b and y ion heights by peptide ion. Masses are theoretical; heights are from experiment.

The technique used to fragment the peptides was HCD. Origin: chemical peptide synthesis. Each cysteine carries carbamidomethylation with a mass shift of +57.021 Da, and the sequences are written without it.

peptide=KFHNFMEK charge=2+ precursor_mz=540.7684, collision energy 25
-----
[147.113]=290 "y1";
[276.171]=210 "b2";
[403.187]=340 "y6(2+)";
[407.196]=70 "y3";
[413.230]=130 "b3";
[467.716]=140 "b7(2+)";
[476.721]=410 "y7(2+)";
[527.273]=20 "b4";
[554.264]=110 "y4";
[668.307]=280 "y5";
[674.341]=50 "b5";
[805.381]=1000 "b6";
[934.424]=390 "b7";
[952.435]=850 "y7"
-----

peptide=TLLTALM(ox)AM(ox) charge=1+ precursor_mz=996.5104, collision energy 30
-----
[166.053]=190 "y1";
[215.139]=330 "b2";
[237.090]=640 "y2";
[328.223]=200 "b3";
[384.126]=1000 "y3";
[429.271]=140 "b4";
[497.210]=450 "y4";
[500.308]=530 "b5";
[568.247]=150 "y5";
[613.392]=220 "b6";
[669.295]=100 "y6";
[760.427]=150 "b7";
[782.379]=140 "y7"
-----

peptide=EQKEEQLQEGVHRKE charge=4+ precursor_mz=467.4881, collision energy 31
-----
[148.060]=40 "y1";
[258.108]=100 "b2";
[276.155]=80 "y2";
[285.161]=160 "y4(2+)";
[328.174]=40 "y8(3+)";
[334.696]=20 "y5(2+)";
[363.206]=260 "y6(2+)";
[365.868]=80 "y9(3+)";
[386.203]=20 "b3";
[427.728]=560 "y7(2+)";
[432.257]=180 "y3";
[479.232]=200 "b12(3+)";
[491.757]=860 "y8(2+)";
[515.246]=80 "b4";
[537.281]=260 "y13(3+)";
[548.299]=1000 "y9(2+)";
[569.315]=360 "y4";
[573.964]=80 "b14(3+)";
[612.328]=140 "y10(2+)";
[668.384]=80 "y5";
[676.849]=40 "y11(2+)";
[718.344]=20 "b12(2+)";
[725.405]=280 "y6";
[741.371]=40 "y12(2+)";
[854.448]=180 "y7"
-----

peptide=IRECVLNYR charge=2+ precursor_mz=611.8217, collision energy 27
-----
[175.119]=720 "y1";
[270.192]=290 "b2";
[338.182]=510 "y2";
[386.213]=40 "b6(2+)";
[399.235]=190 "b3";
[443.234]=50 "b7(2+)";
[452.225]=180 "y3";
[477.229]=50 "y7(2+)";
[555.280]=190 "y8(2+)";
[559.266]=90 "b4";
[565.309]=350 "y4";
[658.334]=340 "b5";
[664.378]=190 "y5";
[771.418]=470 "b6";
[824.408]=360 "y6";
[885.461]=600 "b7";
[953.451]=1000 "y7";
[1048.524]=430 "b8"
-----

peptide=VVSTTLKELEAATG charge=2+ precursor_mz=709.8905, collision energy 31
-----
[177.087]=1000 "y2";
[199.144]=680 "b2";
[248.124]=120 "y3";
[286.176]=130 "b3";
[319.161]=40 "y4";
[466.258]=30 "y9(2+)";
[488.271]=40 "b5";
[550.814]=60 "b10(2+)";
[561.288]=30 "y6";
[586.332]=90 "b11(2+)";
[601.356]=80 "b6";
[660.356]=50 "y13(2+)";
[729.451]=50 "b7";
[818.425]=80 "y8";
[858.493]=140 "b8";
[931.509]=70 "y9";
[971.577]=130 "b9";
[1032.557]=40 "y10";
[1100.620]=170 "b10";
[1171.657]=140 "b11";
[1220.637]=160 "y12";
[1242.694]=150 "b12"
-----

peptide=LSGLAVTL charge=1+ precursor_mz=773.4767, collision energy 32
-----
[201.123]=271 "b2";
[233.150]=375 "y2";
[258.145]=1000 "b3";
[371.229]=417 "b4";
[442.266]=771 "b5";
[541.334]=396 "b6";
[642.382]=104 "b7"
-----

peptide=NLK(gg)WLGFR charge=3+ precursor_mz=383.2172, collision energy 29
-----
[175.119]=210 "y1";
[228.134]=60 "b2";
[235.640]=10 "b3(2+)";
[322.187]=80 "y2";
[379.209]=1000 "y3";
[460.759]=20 "y6(2+)";
[470.272]=90 "b3";
[492.293]=460 "y4";
[656.351]=30 "b4";
[678.372]=300 "y5"
-----

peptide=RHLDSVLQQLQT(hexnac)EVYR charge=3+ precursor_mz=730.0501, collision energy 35
-----
[175.119]=330 "y1";
[261.643]=20 "b4(2+)";
[305.159]=20 "b5(2+)";
[338.182]=130 "y2";
[354.693]=70 "b6(2+)";
[407.251]=90 "b3";
[411.235]=90 "b7(2+)";
[437.251]=180 "y3";
[475.264]=110 "b8(2+)";
[522.278]=1000 "b4";
[539.294]=130 "b9(2+)";
[566.293]=100 "y4";
[595.836]=30 "b10(2+)";
[609.310]=110 "b5";
[708.379]=400 "b6";
[821.463]=350 "b7";
[870.420]=20 "y5";
[949.521]=220 "b8";
[998.479]=90 "y6";
[1077.580]=140 "b9";
[1111.563]=30 "y7";
[1190.664]=70 "b10"
-----